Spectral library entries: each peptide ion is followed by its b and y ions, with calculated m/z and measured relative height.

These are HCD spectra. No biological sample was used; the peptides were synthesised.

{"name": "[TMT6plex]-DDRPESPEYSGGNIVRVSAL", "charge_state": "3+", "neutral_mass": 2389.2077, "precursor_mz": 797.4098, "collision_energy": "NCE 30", "ions": [
  {"mz": 817.368, "intensity": 1.00, "ann": "b13^2"},
  {"mz": 578.278, "intensity": 0.92, "ann": "b8^2"},
  {"mz": 421.714, "intensity": 0.62, "ann": "b5^2"},
  {"mz": 345.197, "intensity": 0.47, "ann": "b1"},
  {"mz": 1023.516, "intensity": 0.47, "ann": "y19^2"},
  {"mz": 873.910, "intensity": 0.43, "ann": "b14^2"},
  {"mz": 1072.611, "intensity": 0.38, "ann": "y11"},
  {"mz": 985.579, "intensity": 0.37, "ann": "y10"},
  {"mz": 465.230, "intensity": 0.35, "ann": "b6^2"},
  {"mz": 659.809, "intensity": 0.33, "ann": "b9^2"},
  {"mz": 308.666, "intensity": 0.32, "ann": "b3^2"},
  {"mz": 460.224, "intensity": 0.32, "ann": "b2"},
  {"mz": 966.003, "intensity": 0.29, "ann": "y18^2"},
  {"mz": 1235.674, "intensity": 0.28, "ann": "y12"},
  {"mz": 703.325, "intensity": 0.24, "ann": "b10^2"},
  {"mz": 644.409, "intensity": 0.18, "ann": "y6"},
  {"mz": 1461.770, "intensity": 0.18, "ann": "y14"},
  {"mz": 923.444, "intensity": 0.14, "ann": "b15^2"},
  {"mz": 545.341, "intensity": 0.13, "ann": "y5"},
  {"mz": 731.836, "intensity": 0.13, "ann": "b11^2"},
  {"mz": 731.388, "intensity": 0.11, "ann": "y14^2"},
  {"mz": 928.557, "intensity": 0.11, "ann": "y9"},
  {"mz": 132.102, "intensity": 0.10, "ann": "y1"},
  {"mz": 203.139, "intensity": 0.10, "ann": "y2"},
  {"mz": 757.493, "intensity": 0.10, "ann": "y7"},
  {"mz": 1548.802, "intensity": 0.09, "ann": "y15"},
  {"mz": 616.325, "intensity": 0.07, "ann": "b3"},
  {"mz": 871.536, "intensity": 0.07, "ann": "y8"},
  {"mz": 1364.717, "intensity": 0.07, "ann": "y13"},
  {"mz": 1155.548, "intensity": 0.06, "ann": "b8"},
  {"mz": 1774.897, "intensity": 0.06, "ann": "y17"},
  {"mz": 513.756, "intensity": 0.05, "ann": "b7^2"},
  {"mz": 357.193, "intensity": 0.04, "ann": "b4^2"},
  {"mz": 290.171, "intensity": 0.03, "ann": "y3"},
  {"mz": 842.421, "intensity": 0.03, "ann": "b5"}
]}

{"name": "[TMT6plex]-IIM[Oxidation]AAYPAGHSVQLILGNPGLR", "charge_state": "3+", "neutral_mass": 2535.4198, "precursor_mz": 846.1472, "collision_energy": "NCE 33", "ions": [
  {"mz": 908.511, "intensity": 1.00, "ann": "b6"},
  {"mz": 679.360, "intensity": 0.93, "ann": "b11^2"},
  {"mz": 613.342, "intensity": 0.90, "ann": "y6"},
  {"mz": 839.510, "intensity": 0.90, "ann": "y8"},
  {"mz": 1080.652, "intensity": 0.86, "ann": "y10"},
  {"mz": 726.426, "intensity": 0.83, "ann": "y7"},
  {"mz": 792.924, "intensity": 0.76, "ann": "b13^2"},
  {"mz": 952.594, "intensity": 0.74, "ann": "y9"},
  {"mz": 635.844, "intensity": 0.69, "ann": "b10^2"},
  {"mz": 849.466, "intensity": 0.69, "ann": "b14^2"},
  {"mz": 814.965, "intensity": 0.64, "ann": "y16^2"},
  {"mz": 1266.753, "intensity": 0.62, "ann": "y12"},
  {"mz": 745.448, "intensity": 0.55, "ann": "b5"},
  {"mz": 1179.721, "intensity": 0.55, "ann": "y11"},
  {"mz": 442.277, "intensity": 0.38, "ann": "y4"},
  {"mz": 1133.623, "intensity": 0.33, "ann": "b9"},
  {"mz": 728.895, "intensity": 0.31, "ann": "b12^2"},
  {"mz": 343.254, "intensity": 0.29, "ann": "b1"},
  {"mz": 702.410, "intensity": 0.26, "ann": "y13^2"},
  {"mz": 906.008, "intensity": 0.26, "ann": "b15^2"},
  {"mz": 175.119, "intensity": 0.24, "ann": "y1"},
  {"mz": 674.411, "intensity": 0.24, "ann": "b4"},
  {"mz": 456.338, "intensity": 0.17, "ann": "b2"},
  {"mz": 962.550, "intensity": 0.14, "ann": "b16^2"},
  {"mz": 1076.601, "intensity": 0.14, "ann": "b8"},
  {"mz": 556.320, "intensity": 0.12, "ann": "y5"},
  {"mz": 896.497, "intensity": 0.12, "ann": "y17^2"},
  {"mz": 1460.833, "intensity": 0.12, "ann": "y14"},
  {"mz": 730.920, "intensity": 0.10, "ann": "y14^2"},
  {"mz": 603.374, "intensity": 0.07, "ann": "b3"},
  {"mz": 1628.923, "intensity": 0.07, "ann": "y16"},
  {"mz": 1048.082, "intensity": 0.05, "ann": "b18^2"},
  {"mz": 1403.812, "intensity": 0.05, "ann": "y13"}
]}

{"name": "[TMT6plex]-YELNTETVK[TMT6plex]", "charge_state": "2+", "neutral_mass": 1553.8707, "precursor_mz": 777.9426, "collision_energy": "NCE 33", "ions": [
  {"mz": 376.276, "intensity": 1.00, "ann": "y1"},
  {"mz": 522.276, "intensity": 0.76, "ann": "b2"},
  {"mz": 576.392, "intensity": 0.42, "ann": "y3"},
  {"mz": 393.234, "intensity": 0.41, "ann": "b1"},
  {"mz": 920.525, "intensity": 0.35, "ann": "y6"},
  {"mz": 635.360, "intensity": 0.34, "ann": "b3"},
  {"mz": 979.493, "intensity": 0.33, "ann": "b6"},
  {"mz": 1033.609, "intensity": 0.33, "ann": "y7"},
  {"mz": 806.482, "intensity": 0.32, "ann": "y5"},
  {"mz": 1162.652, "intensity": 0.30, "ann": "y8"},
  {"mz": 475.344, "intensity": 0.28, "ann": "y2"},
  {"mz": 1080.541, "intensity": 0.28, "ann": "b7"},
  {"mz": 705.434, "intensity": 0.23, "ann": "y4"},
  {"mz": 749.403, "intensity": 0.23, "ann": "b4"},
  {"mz": 850.451, "intensity": 0.19, "ann": "b5"},
  {"mz": 1179.609, "intensity": 0.19, "ann": "b8"}
]}

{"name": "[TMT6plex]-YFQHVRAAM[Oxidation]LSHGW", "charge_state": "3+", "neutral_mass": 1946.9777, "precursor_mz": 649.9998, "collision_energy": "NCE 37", "ions": [
  {"mz": 675.353, "intensity": 1.00, "ann": "b9^2"},
  {"mz": 775.411, "intensity": 0.78, "ann": "b11^2"},
  {"mz": 262.119, "intensity": 0.63, "ann": "y2"},
  {"mz": 601.835, "intensity": 0.60, "ann": "b8^2"},
  {"mz": 731.895, "intensity": 0.60, "ann": "b10^2"},
  {"mz": 399.178, "intensity": 0.52, "ann": "y3"},
  {"mz": 668.361, "intensity": 0.43, "ann": "b3"},
  {"mz": 205.097, "intensity": 0.33, "ann": "y1"},
  {"mz": 393.234, "intensity": 0.23, "ann": "b1"},
  {"mz": 530.798, "intensity": 0.20, "ann": "b6^2"},
  {"mz": 540.302, "intensity": 0.18, "ann": "b2"},
  {"mz": 805.419, "intensity": 0.18, "ann": "b4"},
  {"mz": 403.213, "intensity": 0.17, "ann": "b4^2"},
  {"mz": 566.317, "intensity": 0.17, "ann": "b7^2"},
  {"mz": 452.748, "intensity": 0.15, "ann": "b5^2"},
  {"mz": 486.210, "intensity": 0.08, "ann": "y4"},
  {"mz": 904.488, "intensity": 0.08, "ann": "b5"}
]}

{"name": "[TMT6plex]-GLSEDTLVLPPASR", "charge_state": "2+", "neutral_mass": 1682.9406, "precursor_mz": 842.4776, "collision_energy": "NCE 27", "ions": [
  {"mz": 527.294, "intensity": 1.00, "ann": "y5"},
  {"mz": 1157.661, "intensity": 0.88, "ann": "b9"},
  {"mz": 731.377, "intensity": 0.73, "ann": "b5"},
  {"mz": 953.578, "intensity": 0.58, "ann": "y9"},
  {"mz": 1044.578, "intensity": 0.47, "ann": "b8"},
  {"mz": 640.378, "intensity": 0.28, "ann": "y6"},
  {"mz": 400.276, "intensity": 0.25, "ann": "b2"},
  {"mz": 945.509, "intensity": 0.22, "ann": "b7"},
  {"mz": 175.119, "intensity": 0.18, "ann": "y1"},
  {"mz": 1284.679, "intensity": 0.18, "ann": "y12"},
  {"mz": 739.446, "intensity": 0.14, "ann": "y7"},
  {"mz": 616.350, "intensity": 0.13, "ann": "b4"},
  {"mz": 1068.605, "intensity": 0.12, "ann": "y10"},
  {"mz": 832.425, "intensity": 0.11, "ann": "b6"},
  {"mz": 287.192, "intensity": 0.09, "ann": "b1"},
  {"mz": 487.308, "intensity": 0.09, "ann": "b3"},
  {"mz": 852.530, "intensity": 0.08, "ann": "y8"},
  {"mz": 430.241, "intensity": 0.07, "ann": "y4"},
  {"mz": 1197.647, "intensity": 0.06, "ann": "y11"},
  {"mz": 1397.763, "intensity": 0.05, "ann": "y13"}
]}

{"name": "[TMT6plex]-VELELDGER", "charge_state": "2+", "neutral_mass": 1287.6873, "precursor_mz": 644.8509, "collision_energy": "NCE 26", "ions": [
  {"mz": 361.183, "intensity": 1.00, "ann": "y3"},
  {"mz": 928.519, "intensity": 0.78, "ann": "b6"},
  {"mz": 175.119, "intensity": 0.27, "ann": "y1"},
  {"mz": 700.408, "intensity": 0.25, "ann": "b4"},
  {"mz": 1114.583, "intensity": 0.17, "ann": "b8"},
  {"mz": 329.239, "intensity": 0.13, "ann": "b1"},
  {"mz": 458.281, "intensity": 0.13, "ann": "b2"},
  {"mz": 960.463, "intensity": 0.13, "ann": "y8"},
  {"mz": 589.294, "intensity": 0.12, "ann": "y5"},
  {"mz": 813.492, "intensity": 0.09, "ann": "b5"},
  {"mz": 831.421, "intensity": 0.08, "ann": "y7"},
  {"mz": 571.365, "intensity": 0.07, "ann": "b3"},
  {"mz": 985.540, "intensity": 0.05, "ann": "b7"},
  {"mz": 718.337, "intensity": 0.03, "ann": "y6"},
  {"mz": 476.210, "intensity": 0.02, "ann": "y4"},
  {"mz": 304.162, "intensity": 0.01, "ann": "y2"}
]}

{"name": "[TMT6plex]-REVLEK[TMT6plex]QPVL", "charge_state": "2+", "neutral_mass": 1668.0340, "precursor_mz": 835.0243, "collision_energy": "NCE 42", "ions": [
  {"mz": 671.416, "intensity": 1.00, "ann": "b7^2"},
  {"mz": 607.387, "intensity": 0.63, "ann": "b6^2"},
  {"mz": 856.509, "intensity": 0.53, "ann": "b5"},
  {"mz": 386.271, "intensity": 0.36, "ann": "b1"},
  {"mz": 769.477, "intensity": 0.23, "ann": "b9^2"},
  {"mz": 719.943, "intensity": 0.22, "ann": "b8^2"},
  {"mz": 515.314, "intensity": 0.19, "ann": "b2"},
  {"mz": 231.170, "intensity": 0.15, "ann": "y2"},
  {"mz": 328.223, "intensity": 0.13, "ann": "y3"},
  {"mz": 727.466, "intensity": 0.12, "ann": "b4"},
  {"mz": 813.540, "intensity": 0.12, "ann": "y5"},
  {"mz": 1055.666, "intensity": 0.12, "ann": "y7"},
  {"mz": 614.382, "intensity": 0.09, "ann": "b3"},
  {"mz": 1341.825, "intensity": 0.08, "ann": "b7"},
  {"mz": 942.582, "intensity": 0.07, "ann": "y6"},
  {"mz": 1213.767, "intensity": 0.07, "ann": "b6"}
]}

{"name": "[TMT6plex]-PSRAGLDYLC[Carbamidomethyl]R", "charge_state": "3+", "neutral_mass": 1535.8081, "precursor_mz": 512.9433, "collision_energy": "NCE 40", "ions": [
  {"mz": 463.766, "intensity": 1.00, "ann": "b7^2"},
  {"mz": 611.297, "intensity": 0.54, "ann": "y4"},
  {"mz": 175.119, "intensity": 0.50, "ann": "y1"},
  {"mz": 726.324, "intensity": 0.23, "ann": "y5"},
  {"mz": 545.298, "intensity": 0.22, "ann": "b8^2"},
  {"mz": 448.234, "intensity": 0.12, "ann": "y3"},
  {"mz": 896.429, "intensity": 0.12, "ann": "y7"},
  {"mz": 967.467, "intensity": 0.12, "ann": "y8"},
  {"mz": 335.150, "intensity": 0.11, "ann": "y2"},
  {"mz": 285.682, "intensity": 0.09, "ann": "b3^2"},
  {"mz": 414.255, "intensity": 0.08, "ann": "b2"},
  {"mz": 926.526, "intensity": 0.08, "ann": "b7"},
  {"mz": 601.840, "intensity": 0.06, "ann": "b9^2"},
  {"mz": 839.408, "intensity": 0.05, "ann": "y6"},
  {"mz": 406.253, "intensity": 0.03, "ann": "b6^2"},
  {"mz": 605.803, "intensity": 0.03, "ann": "y10^2"},
  {"mz": 1089.589, "intensity": 0.03, "ann": "b8"},
  {"mz": 562.287, "intensity": 0.01, "ann": "y9^2"},
  {"mz": 1202.673, "intensity": 0.01, "ann": "b9"}
]}

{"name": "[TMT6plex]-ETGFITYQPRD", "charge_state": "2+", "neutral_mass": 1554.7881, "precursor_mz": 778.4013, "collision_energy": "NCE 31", "ions": [
  {"mz": 359.213, "intensity": 1.00, "ann": "b1"},
  {"mz": 711.883, "intensity": 0.80, "ann": "b10^2"},
  {"mz": 387.199, "intensity": 0.60, "ann": "y3"},
  {"mz": 664.350, "intensity": 0.60, "ann": "b4"},
  {"mz": 777.434, "intensity": 0.60, "ann": "b5"},
  {"mz": 878.482, "intensity": 0.60, "ann": "b6"},
  {"mz": 1169.604, "intensity": 0.60, "ann": "b8"},
  {"mz": 1197.590, "intensity": 0.60, "ann": "y10"},
  {"mz": 460.260, "intensity": 0.40, "ann": "b2"},
  {"mz": 517.282, "intensity": 0.20, "ann": "b3"},
  {"mz": 1041.545, "intensity": 0.20, "ann": "b7"},
  {"mz": 1096.542, "intensity": 0.20, "ann": "y9"}
]}

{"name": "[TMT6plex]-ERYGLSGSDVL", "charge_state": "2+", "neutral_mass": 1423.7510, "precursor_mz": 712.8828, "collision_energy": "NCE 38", "ions": [
  {"mz": 597.801, "intensity": 1.00, "ann": "b9^2"},
  {"mz": 1194.595, "intensity": 0.08, "ann": "b9"},
  {"mz": 647.335, "intensity": 0.05, "ann": "b10^2"},
  {"mz": 540.288, "intensity": 0.04, "ann": "b8^2"},
  {"mz": 231.170, "intensity": 0.03, "ann": "y2"},
  {"mz": 132.102, "intensity": 0.02, "ann": "y1"},
  {"mz": 359.213, "intensity": 0.02, "ann": "b1"},
  {"mz": 496.772, "intensity": 0.02, "ann": "b7^2"},
  {"mz": 468.261, "intensity": 0.01, "ann": "b6^2"},
  {"mz": 515.314, "intensity": 0.01, "ann": "b2"}
]}

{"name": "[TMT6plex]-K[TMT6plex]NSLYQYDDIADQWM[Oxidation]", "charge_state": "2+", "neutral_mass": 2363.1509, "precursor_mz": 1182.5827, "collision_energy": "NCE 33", "ions": [
  {"mz": 793.417, "intensity": 1.00, "ann": "b9^2"},
  {"mz": 942.991, "intensity": 0.66, "ann": "b12^2"},
  {"mz": 352.133, "intensity": 0.32, "ann": "y2"},
  {"mz": 849.959, "intensity": 0.30, "ann": "b10^2"},
  {"mz": 735.903, "intensity": 0.29, "ann": "b8^2"},
  {"mz": 1007.020, "intensity": 0.25, "ann": "b13^2"},
  {"mz": 885.477, "intensity": 0.22, "ann": "b11^2"},
  {"mz": 1064.651, "intensity": 0.13, "ann": "b5"},
  {"mz": 901.587, "intensity": 0.12, "ann": "b4"},
  {"mz": 1192.709, "intensity": 0.12, "ann": "b6"},
  {"mz": 166.053, "intensity": 0.11, "ann": "y1"},
  {"mz": 1585.826, "intensity": 0.10, "ann": "b9"},
  {"mz": 678.390, "intensity": 0.09, "ann": "b7^2"},
  {"mz": 587.428, "intensity": 0.08, "ann": "b1"},
  {"mz": 1470.799, "intensity": 0.07, "ann": "b8"},
  {"mz": 701.471, "intensity": 0.05, "ann": "b2"},
  {"mz": 788.503, "intensity": 0.05, "ann": "b3"},
  {"mz": 1100.060, "intensity": 0.04, "ann": "b14^2"},
  {"mz": 1355.772, "intensity": 0.04, "ann": "b7"},
  {"mz": 1698.910, "intensity": 0.03, "ann": "b10"},
  {"mz": 480.191, "intensity": 0.02, "ann": "y3"},
  {"mz": 595.218, "intensity": 0.02, "ann": "y4"},
  {"mz": 666.255, "intensity": 0.02, "ann": "y5"},
  {"mz": 1884.974, "intensity": 0.02, "ann": "b12"},
  {"mz": 1769.947, "intensity": 0.01, "ann": "b11"}
]}

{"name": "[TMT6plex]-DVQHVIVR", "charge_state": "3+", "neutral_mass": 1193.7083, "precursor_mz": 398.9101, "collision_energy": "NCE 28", "ions": [
  {"mz": 387.271, "intensity": 1.00, "ann": "y3"},
  {"mz": 355.195, "intensity": 0.87, "ann": "b4^2"},
  {"mz": 572.324, "intensity": 0.65, "ann": "b3"},
  {"mz": 486.340, "intensity": 0.64, "ann": "y4"},
  {"mz": 312.203, "intensity": 0.44, "ann": "y5^2"},
  {"mz": 175.119, "intensity": 0.28, "ann": "y1"},
  {"mz": 444.266, "intensity": 0.27, "ann": "b2"},
  {"mz": 345.197, "intensity": 0.24, "ann": "b1"},
  {"mz": 404.729, "intensity": 0.18, "ann": "b5^2"},
  {"mz": 623.399, "intensity": 0.16, "ann": "y5"},
  {"mz": 274.187, "intensity": 0.14, "ann": "y2"},
  {"mz": 709.383, "intensity": 0.06, "ann": "b4"},
  {"mz": 425.767, "intensity": 0.03, "ann": "y7^2"},
  {"mz": 243.674, "intensity": 0.01, "ann": "y4^2"}
]}

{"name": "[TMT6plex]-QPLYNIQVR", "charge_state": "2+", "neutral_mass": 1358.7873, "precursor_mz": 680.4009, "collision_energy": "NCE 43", "ions": [
  {"mz": 358.229, "intensity": 1.00, "ann": "b1"},
  {"mz": 175.119, "intensity": 0.78, "ann": "y1"},
  {"mz": 1002.573, "intensity": 0.39, "ann": "y8"},
  {"mz": 568.366, "intensity": 0.33, "ann": "b3"},
  {"mz": 845.472, "intensity": 0.30, "ann": "b5"},
  {"mz": 731.429, "intensity": 0.19, "ann": "b4"},
  {"mz": 792.436, "intensity": 0.12, "ann": "y6"},
  {"mz": 274.187, "intensity": 0.11, "ann": "y2"},
  {"mz": 455.282, "intensity": 0.09, "ann": "b2"},
  {"mz": 402.246, "intensity": 0.08, "ann": "y3"},
  {"mz": 515.330, "intensity": 0.08, "ann": "y4"},
  {"mz": 629.373, "intensity": 0.08, "ann": "y5"},
  {"mz": 905.520, "intensity": 0.05, "ann": "y7"},
  {"mz": 958.556, "intensity": 0.04, "ann": "b6"}
]}